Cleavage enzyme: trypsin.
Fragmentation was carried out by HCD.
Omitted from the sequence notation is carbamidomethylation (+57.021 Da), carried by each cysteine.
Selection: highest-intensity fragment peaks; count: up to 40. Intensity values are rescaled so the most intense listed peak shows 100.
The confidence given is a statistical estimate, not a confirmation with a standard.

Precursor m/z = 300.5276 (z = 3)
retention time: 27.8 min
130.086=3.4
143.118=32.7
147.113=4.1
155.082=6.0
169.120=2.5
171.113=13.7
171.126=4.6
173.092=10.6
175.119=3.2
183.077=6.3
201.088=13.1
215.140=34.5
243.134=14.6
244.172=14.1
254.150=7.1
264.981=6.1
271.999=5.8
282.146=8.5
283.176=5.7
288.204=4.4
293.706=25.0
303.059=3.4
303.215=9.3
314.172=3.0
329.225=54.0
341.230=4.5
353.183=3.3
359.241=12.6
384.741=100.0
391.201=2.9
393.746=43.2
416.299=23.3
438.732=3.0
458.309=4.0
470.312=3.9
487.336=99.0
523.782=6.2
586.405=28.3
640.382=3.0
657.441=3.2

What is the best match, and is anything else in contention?
LEAVALRK (confidence 99%)

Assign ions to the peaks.
384.74 (y7-H2O++); 487.34 (y4); 329.23 (y6++); 393.75 (y7++); 215.14 (a2); 143.12 (internal AV-CO); 586.41 (y5); 293.71 (y5++); 416.30 (y3); 243.13 (b2); 244.17 (y4++); 171.11 (internal AV); 201.09 (internal EA); 173.09 (internal EA-CO); 303.22 (y2); 183.08 (internal EA-H2O); 341.23 (internal ALR); 147.11 (y1); 470.31 (y4-NH3); 130.09 (y1-NH3); 657.44 (y6); 314.17 (b3)

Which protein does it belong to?
Sorting nexin-30 (SNX30, Q5VWJ9), residues 355 to 362.

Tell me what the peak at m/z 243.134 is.
m/z: 243.134 | Ion: b2 | Description: the first 2 residues (LE), charge 1+